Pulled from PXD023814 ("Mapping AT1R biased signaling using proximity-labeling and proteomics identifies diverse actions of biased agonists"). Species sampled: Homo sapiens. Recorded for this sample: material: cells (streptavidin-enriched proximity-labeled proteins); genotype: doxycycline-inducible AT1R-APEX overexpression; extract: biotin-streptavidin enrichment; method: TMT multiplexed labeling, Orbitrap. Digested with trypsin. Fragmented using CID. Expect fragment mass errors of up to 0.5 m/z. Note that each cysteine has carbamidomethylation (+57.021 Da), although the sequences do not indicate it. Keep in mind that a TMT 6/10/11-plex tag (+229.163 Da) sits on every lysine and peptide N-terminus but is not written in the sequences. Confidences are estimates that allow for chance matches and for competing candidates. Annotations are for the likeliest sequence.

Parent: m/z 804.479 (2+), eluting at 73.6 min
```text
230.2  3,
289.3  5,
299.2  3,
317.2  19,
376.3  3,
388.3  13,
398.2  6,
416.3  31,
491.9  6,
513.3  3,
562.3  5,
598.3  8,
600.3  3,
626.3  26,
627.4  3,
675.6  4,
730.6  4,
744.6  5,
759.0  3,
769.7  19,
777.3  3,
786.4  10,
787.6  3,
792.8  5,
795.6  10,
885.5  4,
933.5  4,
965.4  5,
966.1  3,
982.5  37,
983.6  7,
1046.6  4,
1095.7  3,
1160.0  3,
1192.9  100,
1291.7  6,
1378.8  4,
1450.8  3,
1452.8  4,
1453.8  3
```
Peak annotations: {"y4": 562.3, "y5": 675.6, "y7": 885.5, "y8": 982.5, "y8(2+)": 491.9, "y9": 1095.7, "y10": 1192.9, "y11": 1291.7, "b1": 317.2, "b2": 416.3, "b3": 513.3, "b4": 626.3, "b7": 933.5, "b8": 1046.6, "b9": 1160.0, "y8-17": 965.4, "b2-18": 398.2, "a1": 289.3, "a2": 388.3, "a4": 598.3, "precursor-18(2+)": 795.6, "b4 isotope": 627.4, "y8 isotope": 983.6}
Peptide candidates:
- SVPLPPLILNCR | 99%
Modifications: only the fixed ones | Molecular formula: C70[13C]4H127N18[15N]O18S | Monoisotopic mass: 1606.9432 Da | Bonds covered: 8 of 11 | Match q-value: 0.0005 | Protein match: Microfibril-associated glycoprotein 3 (MFAP3, P55082) | Protein positions: 238-249 | Taxon: Homo sapiens | Neutral mass: 1606.943 Da | Order not shown by the fragments: P6-L7, N10-R12